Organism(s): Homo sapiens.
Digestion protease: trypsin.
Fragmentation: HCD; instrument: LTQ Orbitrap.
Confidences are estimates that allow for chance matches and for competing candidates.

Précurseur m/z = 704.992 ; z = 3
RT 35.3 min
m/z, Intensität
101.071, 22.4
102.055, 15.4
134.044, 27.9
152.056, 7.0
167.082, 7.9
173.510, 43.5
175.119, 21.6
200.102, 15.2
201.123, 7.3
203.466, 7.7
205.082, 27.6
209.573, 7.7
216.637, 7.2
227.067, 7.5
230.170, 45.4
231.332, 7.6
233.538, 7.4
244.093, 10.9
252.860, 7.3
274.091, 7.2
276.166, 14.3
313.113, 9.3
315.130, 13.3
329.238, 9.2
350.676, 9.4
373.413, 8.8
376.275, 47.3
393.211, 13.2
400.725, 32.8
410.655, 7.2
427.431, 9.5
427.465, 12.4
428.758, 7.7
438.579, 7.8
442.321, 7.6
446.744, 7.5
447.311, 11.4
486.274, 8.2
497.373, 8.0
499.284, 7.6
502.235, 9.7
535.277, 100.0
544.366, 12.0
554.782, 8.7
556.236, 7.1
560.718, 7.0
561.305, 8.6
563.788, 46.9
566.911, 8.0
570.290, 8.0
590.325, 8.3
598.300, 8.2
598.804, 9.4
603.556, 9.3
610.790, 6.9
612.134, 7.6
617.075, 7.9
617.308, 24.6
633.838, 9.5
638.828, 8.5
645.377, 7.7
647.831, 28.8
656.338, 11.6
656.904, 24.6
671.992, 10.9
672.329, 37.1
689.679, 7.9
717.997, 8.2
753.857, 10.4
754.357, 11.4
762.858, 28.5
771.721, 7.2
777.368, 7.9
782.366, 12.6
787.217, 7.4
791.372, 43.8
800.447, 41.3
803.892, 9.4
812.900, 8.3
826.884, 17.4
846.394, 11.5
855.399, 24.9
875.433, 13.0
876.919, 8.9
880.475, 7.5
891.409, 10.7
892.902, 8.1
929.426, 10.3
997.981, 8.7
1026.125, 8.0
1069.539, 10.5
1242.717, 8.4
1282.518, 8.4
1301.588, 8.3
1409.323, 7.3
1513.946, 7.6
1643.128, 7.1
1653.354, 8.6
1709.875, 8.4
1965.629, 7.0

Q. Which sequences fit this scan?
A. {"(tmt)-LREGDGPDGPADDGAGAQAD": "99%"}

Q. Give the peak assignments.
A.
| m/z | ion |
|---|---|
| 101.071 | Q immonium |
| 102.055 | E immonium |
| 134.044 | y1 |
| 200.102 | internal-AGA |
| 205.082 | y2 |
| 230.170 | whole tag |
| 244.093 | internal-DGA |
| 315.130 | y3-H2O |
| 400.725 | b5^2 |
| 535.277 | b8^2 |
| 554.782 | b9-H2O^2 |
| 563.788 | b9^2 |
| 638.828 | b11-H2O^2 |
| 647.831 | b11^2 |
| 753.857 | b13-H2O^2 |
| 754.357 | b13-H2O^2+i |
| 762.858 | b13^2 |
| 782.366 | b14-H2O^2 |
| 791.372 | b14^2 |
| 800.447 | b5 |
| 826.884 | b15^2 |
| 846.394 | b16-H2O^2 |
| 855.399 | b16^2 |
| 1069.539 | b8 |

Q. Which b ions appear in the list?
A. b5, b8, b9, b11, b13, b14, b15 and b16.

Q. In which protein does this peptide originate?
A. Pro-opiomelanocortin (POMC, P01189), residues 185 to 204.